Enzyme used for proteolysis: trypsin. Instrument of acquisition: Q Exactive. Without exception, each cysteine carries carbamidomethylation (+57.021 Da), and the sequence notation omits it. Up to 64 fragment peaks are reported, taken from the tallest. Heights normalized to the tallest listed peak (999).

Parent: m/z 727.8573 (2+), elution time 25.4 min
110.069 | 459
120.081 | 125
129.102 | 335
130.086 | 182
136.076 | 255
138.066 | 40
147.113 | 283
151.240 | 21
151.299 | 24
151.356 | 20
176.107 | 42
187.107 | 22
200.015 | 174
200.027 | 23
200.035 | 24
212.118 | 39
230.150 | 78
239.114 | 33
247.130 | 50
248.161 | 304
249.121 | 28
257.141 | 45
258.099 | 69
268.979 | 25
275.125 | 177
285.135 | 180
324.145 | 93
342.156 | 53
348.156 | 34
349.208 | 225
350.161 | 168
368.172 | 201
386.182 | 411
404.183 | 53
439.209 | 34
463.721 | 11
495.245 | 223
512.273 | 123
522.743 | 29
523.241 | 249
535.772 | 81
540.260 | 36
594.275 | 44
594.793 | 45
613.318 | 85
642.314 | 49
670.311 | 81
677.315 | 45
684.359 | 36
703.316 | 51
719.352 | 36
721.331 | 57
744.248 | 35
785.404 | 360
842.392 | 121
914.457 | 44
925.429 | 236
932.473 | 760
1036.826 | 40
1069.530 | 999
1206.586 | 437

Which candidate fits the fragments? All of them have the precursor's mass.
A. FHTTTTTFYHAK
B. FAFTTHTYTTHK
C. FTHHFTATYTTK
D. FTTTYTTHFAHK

FTHHFTATYTTK, choice C.

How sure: confident
Interpreted peaks:
y1 147.113
y2 248.161
y3 349.208
y4 512.273
y5 613.318
y6 684.359
y7 785.404
y8 932.473
y9 1069.530
y10 1206.586
b2 249.121
b3 386.182
b4 523.241
b5 670.311
b7 842.392
y1-H2O 129.102
y1-NH3 130.086
y2-H2O 230.150
y4-NH3 495.245
y8-H2O 914.457
y10-H2O²⁺ 594.793
b3-H2O 368.172
b8-H2O 925.429
a5 642.314
internal TH 239.114
internal HH-CO 247.130
internal HF-CO 257.141
internal HH 275.125
internal HF 285.135
imm F 120.081
imm Y 136.076